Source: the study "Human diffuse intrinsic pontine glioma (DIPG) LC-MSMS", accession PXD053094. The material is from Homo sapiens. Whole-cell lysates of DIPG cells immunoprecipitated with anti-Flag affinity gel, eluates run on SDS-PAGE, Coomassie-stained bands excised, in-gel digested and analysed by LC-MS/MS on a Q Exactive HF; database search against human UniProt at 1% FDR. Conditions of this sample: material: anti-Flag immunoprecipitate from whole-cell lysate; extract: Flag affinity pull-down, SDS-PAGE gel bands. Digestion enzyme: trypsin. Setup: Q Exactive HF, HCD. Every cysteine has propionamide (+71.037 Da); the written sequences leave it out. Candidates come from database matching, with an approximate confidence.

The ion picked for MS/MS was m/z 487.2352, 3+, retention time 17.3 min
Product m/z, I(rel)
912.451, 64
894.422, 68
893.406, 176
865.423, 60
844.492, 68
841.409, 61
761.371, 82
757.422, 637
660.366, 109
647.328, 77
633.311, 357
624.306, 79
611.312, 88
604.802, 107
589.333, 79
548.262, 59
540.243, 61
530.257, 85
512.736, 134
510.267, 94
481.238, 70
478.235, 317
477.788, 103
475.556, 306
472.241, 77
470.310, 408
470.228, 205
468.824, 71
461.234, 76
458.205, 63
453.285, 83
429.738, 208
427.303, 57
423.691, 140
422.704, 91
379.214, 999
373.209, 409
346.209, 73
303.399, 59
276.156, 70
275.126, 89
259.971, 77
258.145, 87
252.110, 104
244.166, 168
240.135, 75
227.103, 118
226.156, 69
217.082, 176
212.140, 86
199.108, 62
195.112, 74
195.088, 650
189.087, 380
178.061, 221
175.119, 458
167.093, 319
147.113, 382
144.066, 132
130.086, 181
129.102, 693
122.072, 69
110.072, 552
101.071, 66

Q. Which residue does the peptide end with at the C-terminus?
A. Lysine, symbol K.

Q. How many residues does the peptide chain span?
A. Residues: 14.

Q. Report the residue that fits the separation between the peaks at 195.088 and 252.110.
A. The two peaks differ by 57.022; this matches glycine (G), residue mass 57.021.

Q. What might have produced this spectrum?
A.
  GHGPAQAGHHHPEK [99%]

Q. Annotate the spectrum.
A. 147.113 y_1 | 276.156 y_2 | 373.209 y_3 | 510.267 y_4 | 647.328 y_5 | 841.409 y_7 | 912.451 y_8 | 604.802 y_11(2+) | 633.311 y_12(2+) | 195.088 b_2 | 252.110 b_3 | 548.262 b_6 | 129.102 y_1-18 | 130.086 y_1-17 | 258.145 y_2-18 | 624.306 y_12-18(2+) | 167.093 a_2 | 481.238 precursor-18(3+) | 101.071 imm. Q | 110.072 imm. H

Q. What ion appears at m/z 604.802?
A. That peak, m/z 604.802, is y_11(2+): the last 11 residues (PAQAGHHHPEK), charge 2+.

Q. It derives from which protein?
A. Homeobox protein Hox-C4 (HOXC4, P09017), residues 80 to 93.

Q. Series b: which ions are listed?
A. b2, b3 and b6.

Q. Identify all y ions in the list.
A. y1, y2, y3, y4, y5, y7, y8, y11 and y12.